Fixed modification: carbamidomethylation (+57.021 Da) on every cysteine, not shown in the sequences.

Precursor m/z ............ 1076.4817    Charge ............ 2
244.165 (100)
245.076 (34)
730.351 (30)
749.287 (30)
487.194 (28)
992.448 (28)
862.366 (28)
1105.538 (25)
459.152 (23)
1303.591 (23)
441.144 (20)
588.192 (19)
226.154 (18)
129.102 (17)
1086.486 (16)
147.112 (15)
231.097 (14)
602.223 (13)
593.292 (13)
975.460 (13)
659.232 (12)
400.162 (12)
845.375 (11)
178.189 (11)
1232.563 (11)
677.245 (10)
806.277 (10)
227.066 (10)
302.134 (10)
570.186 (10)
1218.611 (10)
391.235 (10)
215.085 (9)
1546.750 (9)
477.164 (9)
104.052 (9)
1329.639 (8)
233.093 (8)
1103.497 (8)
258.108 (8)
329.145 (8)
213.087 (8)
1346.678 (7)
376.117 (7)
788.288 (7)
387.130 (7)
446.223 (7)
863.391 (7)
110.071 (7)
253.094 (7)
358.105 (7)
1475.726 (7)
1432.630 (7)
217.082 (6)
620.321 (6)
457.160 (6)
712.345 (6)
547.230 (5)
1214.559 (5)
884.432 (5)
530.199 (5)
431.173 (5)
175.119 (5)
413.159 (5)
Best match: EDMTEAEQIIFDHFSDPK
How sure: secure
Elemental formula: C94H138N22O34S | Cleavages seen: 15 of 17 | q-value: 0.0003 | Measured neutral mass: 2150.949 Da | Order not shown by the fragments: E1-D2, S15-D16
What each peak is:
| m/z | ion |
|---|---|
| 104.052 | Imm-M |
| 110.071 | Imm-H |
| 129.102 | y1-H2O |
| 147.112 | y1 |
| 213.087 | DP internal |
| 215.085 | MT-H2O internal |
| 217.082 | a2 |
| 226.154 | y2-H2O |
| 227.066 | b2-H2O |
| 231.097 | TE internal |
| 233.093 | MT internal |
| 244.165 | y2 |
| 245.076 | b2 |
| 253.094 | DH internal |
| 258.108 | EQ internal |
| 302.134 | TEA internal |
| 329.145 | AEQ internal |
| 358.105 | b3-H2O |
| 376.117 | b3 |
| 400.162 | FDH internal |
| 446.223 | y4 |
| 459.152 | b4-H2O |
| 477.164 | b4 |
| 487.194 | DHFS internal |
| 547.230 | FDHF internal |
| 588.192 | b5-H2O |
| 593.292 | y5 |
| 659.232 | b6-H2O |
| 677.245 | b6 |
| 712.345 | y6-H2O |
| 730.351 | y6 |
| 845.375 | y7 |
| 992.448 | y8 |
| 1105.538 | y9 |
| 1218.611 | y10 |
| 1329.639 | y11-NH3 |
| 1346.678 | y11 |
| 1475.726 | y12 |
| 1546.750 | y13 |

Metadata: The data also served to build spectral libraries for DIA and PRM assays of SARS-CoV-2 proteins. The protein sample was treated with trypsin for digestion. Instrument used: Orbitrap Fusion Lumos.